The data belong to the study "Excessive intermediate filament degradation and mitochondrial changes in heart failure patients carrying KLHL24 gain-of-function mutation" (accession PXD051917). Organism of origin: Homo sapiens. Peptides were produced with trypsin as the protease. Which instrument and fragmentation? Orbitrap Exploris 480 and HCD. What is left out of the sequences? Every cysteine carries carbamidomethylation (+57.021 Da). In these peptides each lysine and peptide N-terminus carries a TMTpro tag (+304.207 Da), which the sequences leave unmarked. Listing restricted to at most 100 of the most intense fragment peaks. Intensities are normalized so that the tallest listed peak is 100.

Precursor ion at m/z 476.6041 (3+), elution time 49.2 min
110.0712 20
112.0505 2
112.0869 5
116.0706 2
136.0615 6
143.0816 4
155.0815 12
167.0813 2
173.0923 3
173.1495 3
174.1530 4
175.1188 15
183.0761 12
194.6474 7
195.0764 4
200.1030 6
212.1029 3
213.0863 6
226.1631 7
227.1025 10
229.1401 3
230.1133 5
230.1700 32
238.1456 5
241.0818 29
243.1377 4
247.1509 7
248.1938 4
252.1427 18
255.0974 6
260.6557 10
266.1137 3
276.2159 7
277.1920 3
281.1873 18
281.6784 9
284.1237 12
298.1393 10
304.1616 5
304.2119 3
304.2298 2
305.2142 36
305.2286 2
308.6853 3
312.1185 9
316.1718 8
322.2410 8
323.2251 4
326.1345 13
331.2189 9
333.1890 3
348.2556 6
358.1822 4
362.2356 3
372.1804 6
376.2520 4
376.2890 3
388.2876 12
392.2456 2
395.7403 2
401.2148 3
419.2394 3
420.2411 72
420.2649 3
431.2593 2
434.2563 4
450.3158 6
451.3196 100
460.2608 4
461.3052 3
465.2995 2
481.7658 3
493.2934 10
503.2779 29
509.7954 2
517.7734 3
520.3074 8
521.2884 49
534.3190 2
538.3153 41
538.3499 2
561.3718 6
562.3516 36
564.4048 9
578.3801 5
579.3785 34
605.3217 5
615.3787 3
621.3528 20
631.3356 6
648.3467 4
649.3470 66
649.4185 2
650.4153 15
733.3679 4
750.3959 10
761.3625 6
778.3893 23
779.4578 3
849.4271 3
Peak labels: 451.3196 [y1], 226.1631 [y1(2+)], 579.3785 [y2], 650.4153 [y3], 779.4578 [y4], 420.2411 [b1], 521.2884 [b2], 649.3470 [b3], 778.3893 [b4], 849.4271 [b5], 561.3718 [y2-18], 562.3516 [y2-17], 281.6784 [y2-17(2+)], 503.2779 [b2-18], 631.3356 [b3-18], 761.3625 [b4-17], 392.2456 [a1], 493.2934 [a2], 621.3528 [a3], 750.3959 [a4], 200.1030 [int. AQ], 212.1029 [int. TQ-18], 230.1133 [int. TQ], 305.2142 [cleaved tag]
Putative IDs:
1) DTQEAQK | firm
PTMs: only the fixed ones
Chemical formula: C48[13C]14H104N12[15N]4O21
Calculated monoisotopic mass: 1426.7913 Da
Precursor error: -0.6 ppm
Bond coverage: 6 of 6
From protein: Ras GTPase-activating-like protein IQGAP1 (IQGAP1, P46940)
Location: 616-622
Species: Homo sapiens
Observed mass: 1426.790 Da
Residues whose order the peaks leave open: none